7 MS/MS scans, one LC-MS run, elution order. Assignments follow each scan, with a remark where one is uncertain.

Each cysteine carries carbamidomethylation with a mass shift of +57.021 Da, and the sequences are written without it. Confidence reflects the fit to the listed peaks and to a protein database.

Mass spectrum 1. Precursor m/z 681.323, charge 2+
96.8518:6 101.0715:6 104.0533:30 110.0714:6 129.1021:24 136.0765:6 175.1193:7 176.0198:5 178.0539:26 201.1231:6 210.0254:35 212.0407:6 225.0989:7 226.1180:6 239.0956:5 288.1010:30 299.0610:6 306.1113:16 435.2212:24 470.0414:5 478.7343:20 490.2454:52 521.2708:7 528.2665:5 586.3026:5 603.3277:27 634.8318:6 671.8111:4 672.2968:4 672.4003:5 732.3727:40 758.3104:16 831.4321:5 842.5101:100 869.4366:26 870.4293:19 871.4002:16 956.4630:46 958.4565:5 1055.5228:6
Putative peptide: SSMVSHEIPMSR as its M+1 isotope (very high)
Modified residues: none
Calculated mass: 1359.6275 Da
Share of listed intensity explained: 57%
Measured neutral mass: 1360.631 Da (M+1 peak)
Peaks accounted for: 490.2454 y4; 956.4630 y8; 732.3727 y6; 104.0533 M immonium; 288.1010 b3-H2O; 603.3277 y5; 869.4366 y7; 435.2212 y7(2+); 478.7343 y8(2+); 306.1113 b3; 758.3104 b7; 871.4002 b8; 175.1193 y1; 225.0989 internal-SH; 1055.5228 y9; 110.0714 H immonium; 586.3026 y5-NH3; 528.2665 y9(2+); 671.8111 precursor-H2O(2+)

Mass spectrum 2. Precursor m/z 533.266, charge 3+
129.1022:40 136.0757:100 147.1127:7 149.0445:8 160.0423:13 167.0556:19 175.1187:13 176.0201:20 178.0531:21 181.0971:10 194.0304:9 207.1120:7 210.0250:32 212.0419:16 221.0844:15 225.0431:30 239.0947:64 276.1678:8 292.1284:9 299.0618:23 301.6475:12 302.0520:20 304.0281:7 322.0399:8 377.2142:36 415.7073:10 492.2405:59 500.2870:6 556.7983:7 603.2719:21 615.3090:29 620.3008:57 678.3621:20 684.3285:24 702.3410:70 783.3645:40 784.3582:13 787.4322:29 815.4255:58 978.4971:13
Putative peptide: TRLEDSIYQN[+0.9840]TTR (very high)
Modified residues: deamidation on N10
Calculated mass: 1596.7744 Da
Share of listed intensity explained: 58%
Measured neutral mass: 1596.776 Da
Peaks accounted for: 136.0757 Y immonium; 702.3410 b6; 492.2405 y4; 815.4255 b7; 620.3008 y5; 783.3645 y6; 377.2142 y3; 615.3090 b5; 787.4322 a7; 684.3285 b6-H2O; 603.2719 y5-NH3; 175.1187 y1; 978.4971 b8; 301.6475 y5-H2O(2+); 292.1284 internal-YQ; 276.1678 y2; 500.2870 b4

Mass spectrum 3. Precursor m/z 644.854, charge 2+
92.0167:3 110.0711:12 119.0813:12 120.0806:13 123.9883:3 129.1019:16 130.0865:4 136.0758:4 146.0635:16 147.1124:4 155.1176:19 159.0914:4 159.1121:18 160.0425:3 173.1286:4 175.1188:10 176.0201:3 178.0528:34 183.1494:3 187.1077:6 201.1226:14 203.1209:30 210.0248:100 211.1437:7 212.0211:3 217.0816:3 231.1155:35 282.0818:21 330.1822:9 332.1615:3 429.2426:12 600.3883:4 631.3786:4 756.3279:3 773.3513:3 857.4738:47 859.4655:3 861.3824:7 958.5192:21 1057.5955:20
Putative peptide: VMVTPEEIITR as its M+1 isotope (very high)
Modified residues: none
Calculated mass: 1286.6904 Da
Share of listed intensity explained: 35%
Measured neutral mass: 1287.693 Da (M+1 peak)
Peaks accounted for: 857.4738 y7; 231.1155 b2; 203.1209 a2; 958.5192 y8; 1057.5955 y9; 429.2426 y7(2+); 175.1188 y1; 330.1822 b3; 631.3786 y5; 332.1615 internal-MVT

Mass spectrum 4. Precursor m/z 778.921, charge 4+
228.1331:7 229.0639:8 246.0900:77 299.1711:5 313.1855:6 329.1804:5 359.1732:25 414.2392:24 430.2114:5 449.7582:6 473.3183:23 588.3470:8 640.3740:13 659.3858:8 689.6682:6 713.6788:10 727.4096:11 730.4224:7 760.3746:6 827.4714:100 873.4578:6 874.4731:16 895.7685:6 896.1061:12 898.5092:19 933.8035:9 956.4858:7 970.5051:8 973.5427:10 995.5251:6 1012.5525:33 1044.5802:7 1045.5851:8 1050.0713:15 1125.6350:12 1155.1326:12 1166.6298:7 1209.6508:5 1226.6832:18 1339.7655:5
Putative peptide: MNIASSSLPIPHNPTNVITLNAPAAN[+0.9840]GIKR (very high)
Modified residues: deamidation on N26
Calculated mass: 3111.6499 Da
Share of listed intensity explained: 75%
Measured neutral mass: 3111.655 Da
Peaks accounted for: 827.4714 y8; 246.0900 b2; 1012.5525 y10; 359.1732 b3; 414.2392 y8(2+); 473.3183 y4; 898.5092 y9; 1226.6832 y12; 1050.0713 y20(2+); 1125.6350 y11; 1155.1326 y22(2+); 229.0639 b2-NH3; 659.3858 y6; 588.3470 y5; 730.4224 y7; 228.1331 internal-NI; 995.5251 y10-NH3; 449.7582 y9(2+); 299.1711 internal-NIA; 1339.7655 y13; 1209.6508 y12-NH3; 430.2114 b4; 329.1804 internal-TLN

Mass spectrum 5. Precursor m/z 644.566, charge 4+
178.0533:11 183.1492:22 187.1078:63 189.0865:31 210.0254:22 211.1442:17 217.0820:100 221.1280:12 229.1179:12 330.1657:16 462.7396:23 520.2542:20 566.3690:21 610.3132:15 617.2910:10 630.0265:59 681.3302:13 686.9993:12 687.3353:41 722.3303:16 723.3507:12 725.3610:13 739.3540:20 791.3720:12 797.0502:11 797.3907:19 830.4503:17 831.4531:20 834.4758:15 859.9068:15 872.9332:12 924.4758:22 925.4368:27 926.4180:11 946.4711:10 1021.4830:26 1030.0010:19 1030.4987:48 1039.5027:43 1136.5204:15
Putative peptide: SVSELPIMHQDWLN[+0.9840]GKEFKCR (high)
Modified residues: deamidation on N14
Calculated mass: 2574.2359 Da
Share of listed intensity explained: 68%
Measured neutral mass: 2574.235 Da
Peaks accounted for: 217.0820 internal-SE; 187.1078 b2; 1030.4987 y16(2+); 1039.5027 y8; 687.3353 y16(3+); 189.0865 internal-SE-CO; 925.4368 y14(2+); 1021.4830 y8-H2O; 462.7396 y7(2+); 924.4758 y7; 183.1492 internal-LP-CO; 520.2542 y8(2+); 739.3540 y5; 797.3907 y19(3+) iso1; 211.1442 internal-LP; 330.1657 internal-SEL; 722.3303 y5-NH3; 610.3132 y4; 859.9068 y13(2+); 229.1179 internal-LN[+0.9840]; 791.3720 y12(2+); 797.0502 y19(3+); 617.2910 y14(3+)

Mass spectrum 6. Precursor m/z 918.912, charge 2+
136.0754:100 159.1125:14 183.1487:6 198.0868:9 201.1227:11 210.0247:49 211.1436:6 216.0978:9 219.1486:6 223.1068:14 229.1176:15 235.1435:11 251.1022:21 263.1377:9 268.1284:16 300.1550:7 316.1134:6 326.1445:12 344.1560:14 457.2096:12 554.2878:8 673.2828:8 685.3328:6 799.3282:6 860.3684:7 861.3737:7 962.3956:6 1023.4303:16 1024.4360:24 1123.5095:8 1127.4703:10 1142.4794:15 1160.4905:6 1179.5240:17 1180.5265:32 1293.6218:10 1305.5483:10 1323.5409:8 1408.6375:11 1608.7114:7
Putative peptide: EVAEDHSSNVQ[+0.9840]GRHDR (very low); EVAEDHSSN[+0.9840]VQGRHDR (very low)
Too few site-determining ions to place the modification firmly.
Measured neutral mass: 1835.809 Da
Peaks accounted for (best match): 229.1176 b2; 1408.6375 y12; 201.1227 a2; 1293.6218 y11; 1608.7114 y14; 300.1550 b3

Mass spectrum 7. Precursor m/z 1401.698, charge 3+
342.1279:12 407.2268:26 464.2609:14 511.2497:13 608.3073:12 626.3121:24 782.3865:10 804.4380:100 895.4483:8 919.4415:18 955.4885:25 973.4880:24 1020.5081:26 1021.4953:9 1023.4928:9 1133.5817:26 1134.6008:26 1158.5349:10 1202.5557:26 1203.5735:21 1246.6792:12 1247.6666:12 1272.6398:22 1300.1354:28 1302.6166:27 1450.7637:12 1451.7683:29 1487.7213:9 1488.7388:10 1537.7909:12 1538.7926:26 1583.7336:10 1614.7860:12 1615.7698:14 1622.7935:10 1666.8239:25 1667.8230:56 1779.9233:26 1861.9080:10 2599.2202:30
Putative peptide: IASDPEDESVKETAQLMYQTALIESGFILTDPKDFAAR as its M+3 isotope (very low); IASDPEDESVKETAQLMYQTALIESGFLLTDPKDFAAR as its M+3 isotope (very low)
The I/L forms fit the peaks equally well.
Measured neutral mass: 4202.072 Da (M+3 peak)
Peaks accounted for (best match): 804.4380 y7; 1667.8230 y15 iso1; 1451.7683 y13 iso1; 1133.5817 y10; 1779.9233 y16; 1538.7926 y14 iso1; 1020.5081 y9; 1202.5557 b22-NH3(2+); 1666.8239 y15; 464.2609 y4; 342.1279 internal-DPE; 1537.7909 y14; 1450.7637 y13; 1246.6792 y11

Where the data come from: The sample was taken from Arabidopsis thaliana. Flower buds lysed in Tris/NaCl/Triton buffer; anti-GFP (or anti-HA control) magnetic microbead IP on MACS columns; on-bead elution, trypsin digestion; nanoLC-MS/MS on EASY-nLC 1000 with Q Exactive Plus. The sample: strain: Col-0; material: flower buds. Enzyme: trypsin.